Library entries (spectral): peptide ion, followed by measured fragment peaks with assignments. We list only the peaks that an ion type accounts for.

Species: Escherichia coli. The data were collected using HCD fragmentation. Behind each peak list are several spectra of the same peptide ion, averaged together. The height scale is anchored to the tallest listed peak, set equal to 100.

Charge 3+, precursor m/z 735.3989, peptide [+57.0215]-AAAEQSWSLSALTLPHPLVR
(159.093, 17) = immonium W
(172.109, 84) = a2
(173.094, 5) = int AE-CO
(175.120, 16) = y1
(187.147, 4) = int LT-CO
(197.130, 6) = int LT-H2O
(200.105, 64) = b2
(201.088, 11) = int AE
(201.125, 6) = int SL
(215.142, 5) = int LT
(216.099, 7) = int QS
(240.100, 6) = int EQ-H2O
(258.110, 8) = int EQ
(271.143, 26) = b3
(274.120, 7) = int SW
(329.148, 9) = int AEQ
(400.186, 13) = b4
(416.180, 4) = int AEQS
(484.328, 35) = y4
(528.248, 6) = b5
(615.279, 8) = b6
(718.445, 100) = y6
(783.347, 6) = b7-H2O
(831.526, 25) = y7
(932.577, 41) = y8
(1045.662, 21) = y9
(1116.692, 16) = y10
(1203.733, 25) = y11
(1403.854, 13) = y13
Posterior probability: 99%

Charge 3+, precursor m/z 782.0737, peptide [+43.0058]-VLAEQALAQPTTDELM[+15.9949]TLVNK
(101.071, 19) = immonium Q
(102.055, 6) = immonium E
(115.087, 54) = a1
(129.103, 15) = y1-H2O
(130.086, 6) = y1-NH3
(143.082, 60) = b1
(147.113, 13) = y1
(157.134, 11) = int LA-CO
(171.113, 8) = int PT-CO
(185.128, 21) = int LA
(185.165, 6) = int LV-CO
(199.108, 10) = int PT
(200.103, 21) = int QA
(201.087, 18) = int AE
(213.160, 6) = int LV
(226.119, 7) = int QP
(240.098, 14) = int EQ-H2O
(244.129, 7) = y2-NH3
(256.166, 100) = b2
(258.108, 15) = int EQ
(261.156, 37) = y2
(296.161, 6) = int LAE-H2O
(311.136, 19) = int AEQ-H2O
(313.188, 14) = int QAL
(314.170, 16) = int LAE
(327.203, 45) = b3
(329.146, 29) = int AEQ
(360.224, 21) = y3
(384.224, 9) = int QALA
(400.182, 11) = int AEQA
(415.184, 9) = int PTTD
(442.230, 12) = int LAEQ
(456.246, 23) = b4
(574.358, 12) = y5
(584.305, 19) = b5
(638.317, 7) = b6-NH3
(655.342, 52) = b6
(689.352, 24) = y12++
(721.392, 13) = y6
(744.378, 9) = y13-H2O++
(834.476, 10) = y7
(963.525, 8) = y8
(1078.544, 10) = y9
(1115.589, 8) = y10-CH4SO
(1179.589, 14) = y10
(1280.645, 6) = y11
(1313.697, 18) = y12-CH4SO
(1359.677, 11) = y12-H2O
(1377.695, 41) = y12
Posterior probability: 99%